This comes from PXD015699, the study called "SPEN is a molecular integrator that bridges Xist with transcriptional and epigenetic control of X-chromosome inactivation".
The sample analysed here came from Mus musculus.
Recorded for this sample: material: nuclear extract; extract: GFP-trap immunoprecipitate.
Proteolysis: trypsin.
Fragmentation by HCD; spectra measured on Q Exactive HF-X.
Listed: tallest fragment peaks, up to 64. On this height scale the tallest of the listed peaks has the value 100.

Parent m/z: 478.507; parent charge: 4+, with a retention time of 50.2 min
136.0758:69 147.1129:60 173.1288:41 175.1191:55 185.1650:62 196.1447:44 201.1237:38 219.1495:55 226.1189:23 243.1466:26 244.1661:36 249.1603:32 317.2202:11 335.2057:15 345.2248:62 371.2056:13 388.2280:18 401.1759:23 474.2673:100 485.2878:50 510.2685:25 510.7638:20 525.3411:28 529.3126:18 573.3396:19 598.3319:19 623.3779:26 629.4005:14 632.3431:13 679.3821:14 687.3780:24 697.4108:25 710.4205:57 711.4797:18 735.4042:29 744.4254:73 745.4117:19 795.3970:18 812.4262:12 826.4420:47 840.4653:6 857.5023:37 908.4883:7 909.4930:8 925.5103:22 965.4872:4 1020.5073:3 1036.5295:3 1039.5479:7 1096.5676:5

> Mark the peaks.
y1 175.12
y3 345.22
y4 474.27
y5 573.34
b6-H2O 679.38
y6 687.38
b7 826.44
b8-NH3 908.49
b8-NH3 isotope 909.49
b8 925.51
b9 1039.55
b10 1096.57

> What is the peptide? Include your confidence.
AQDRLIEVNGQNVEGLR 99%